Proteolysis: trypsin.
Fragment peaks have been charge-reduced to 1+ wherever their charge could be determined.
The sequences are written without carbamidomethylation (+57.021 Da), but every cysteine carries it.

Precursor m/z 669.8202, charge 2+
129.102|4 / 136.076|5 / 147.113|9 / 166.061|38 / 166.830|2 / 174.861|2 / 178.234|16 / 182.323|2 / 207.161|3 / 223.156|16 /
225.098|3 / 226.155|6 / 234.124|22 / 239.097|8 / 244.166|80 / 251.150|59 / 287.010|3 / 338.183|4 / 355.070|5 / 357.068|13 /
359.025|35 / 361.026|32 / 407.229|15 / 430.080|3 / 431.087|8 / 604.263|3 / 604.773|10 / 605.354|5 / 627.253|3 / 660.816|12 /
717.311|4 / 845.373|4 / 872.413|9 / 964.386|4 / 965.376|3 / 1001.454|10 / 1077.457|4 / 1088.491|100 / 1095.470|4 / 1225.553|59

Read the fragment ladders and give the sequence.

The neutral mass is 1337.626 Da for the 2+ precursor at m/z 669.8202.

y fragments, read from the C-terminus, starting with one water and one proton (19.018):
y1 147.113: +128.095 = K
y2 244.166: +97.053 = P
y3 407.229: +163.063 = Y
y(n) 872.413: +465.184 = a gap (residues unknown)
y(n) 1001.454: +129.041 = E
y(n) 1088.491: +87.037 = S
y(n) 1225.553: +137.062 = H
From the last y ion up to MH+: 113.08 = L/I

Start at 1.007 (a proton) and follow the b series from the N-terminus:
b2 251.150: +250.143 = a gap, perhaps H + L/I
b3 338.183: +87.033 = S
b(n) 717.311: +379.128 = a gap (residues unknown)
b(n) 845.373: +128.062 = Q
b(n) 1095.470: +250.097 = a gap, perhaps S + Y
From the last b ion up to MH+ less water: 225.15 = a gap, perhaps K + P

Given the precursor mass, the b ion at 717.311 and the y ion at 872.413 break bonds that are 250.08 apart: a gap, perhaps S + Y
Given the precursor mass, the b ion at 845.373 and the y ion at 407.229 break bonds that are 87.04 apart: S

Reading, N- to C-terminus: LHSE<gap 250.08>QSYPK (unresolved stretches are given as masses). Read L as L or I.

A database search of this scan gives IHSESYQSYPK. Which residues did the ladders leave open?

250.08 = SY (calculated 250.095)
Total: 1337.625 Da calculated, 1337.626 Da from the precursor.

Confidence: 99%
Annotation:
* 129.102 = y1-H2O
* 136.076 = imm(Y)
* 147.113 = y1
* 223.156 = a2
* 225.098 = internal HS
* 226.155 = y2-H2O
* 244.166 = y2
* 251.150 = b2
* 338.183 = b3
* 407.229 = y3
* 604.263 = y10-H2O^2+
* 604.773 = y10-NH3^2+
* 660.816 = parent-H2O^2+
* 717.311 = b6
* 845.373 = b7
* 872.413 = y7
* 1001.454 = y8
* 1077.457 = b9-H2O
* 1088.491 = y9
* 1095.470 = b9
* 1225.553 = y10